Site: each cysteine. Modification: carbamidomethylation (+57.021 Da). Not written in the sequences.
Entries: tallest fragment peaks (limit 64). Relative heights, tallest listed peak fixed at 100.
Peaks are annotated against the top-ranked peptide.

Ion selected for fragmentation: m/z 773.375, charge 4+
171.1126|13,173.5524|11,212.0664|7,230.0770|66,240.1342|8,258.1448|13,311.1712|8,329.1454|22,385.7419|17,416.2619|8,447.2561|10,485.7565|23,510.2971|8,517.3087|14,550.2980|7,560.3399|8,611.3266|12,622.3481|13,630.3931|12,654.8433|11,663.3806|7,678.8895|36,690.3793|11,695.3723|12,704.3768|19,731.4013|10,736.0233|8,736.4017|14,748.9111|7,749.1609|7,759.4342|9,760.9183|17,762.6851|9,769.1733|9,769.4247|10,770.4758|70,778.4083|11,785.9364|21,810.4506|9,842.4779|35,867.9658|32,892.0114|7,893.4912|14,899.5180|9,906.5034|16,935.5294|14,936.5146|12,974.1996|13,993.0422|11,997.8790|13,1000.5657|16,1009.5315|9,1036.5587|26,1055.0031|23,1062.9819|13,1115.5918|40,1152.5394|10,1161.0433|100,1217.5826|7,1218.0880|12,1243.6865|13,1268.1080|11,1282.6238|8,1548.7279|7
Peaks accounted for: 416.26: y4 | 517.31: y5 +T | 630.39: y6 +L | 759.43: y7 +E | 1009.53: y9 +SY | 1282.62: y12 +GTD | 1548.73: y14 +HE | 1062.98: y18^2 | 1161.04: y20^2 +PV | 1217.58: y21^2 +L | 1268.11: y22^2 +T | 230.08: b2 +DN | 329.15: b3 +V | 1152.54: y20-NH3^2 | 212.07: b2-H2O | 240.13: internal-GVT-H2O | 258.14: internal-GVT | 1218.09: y21^2+i
First choice: DNVAGVTLPVFEHYHEGTDSYELTGLAR
Assignment confidence: 90%
Modified residues: none; Chemical formula: C137H204N36O46; Theoretical neutral mass: 3089.4730 Da; Intensity explained: 32%; Backbone bonds with an ion: 13 of 27; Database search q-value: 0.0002; From protein: V-type proton ATPase subunit D (Atp6v1d, P57746); Measured neutral mass: 3089.471 Da

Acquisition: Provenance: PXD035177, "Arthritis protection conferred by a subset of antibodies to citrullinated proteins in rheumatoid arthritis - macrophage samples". The sample was obtained from Mus musculus. Conditions of this sample: material: macrophage protein extract; treatment: LPS stimulation overnight; dose: 500 ng/ml LPS; extract: immunoprecipitation with biotinylated monoclonal antibody. Cleaved with trypsin. For these measurements the instrument was Orbitrap Fusion Lumos and fragmentation was done by HCD.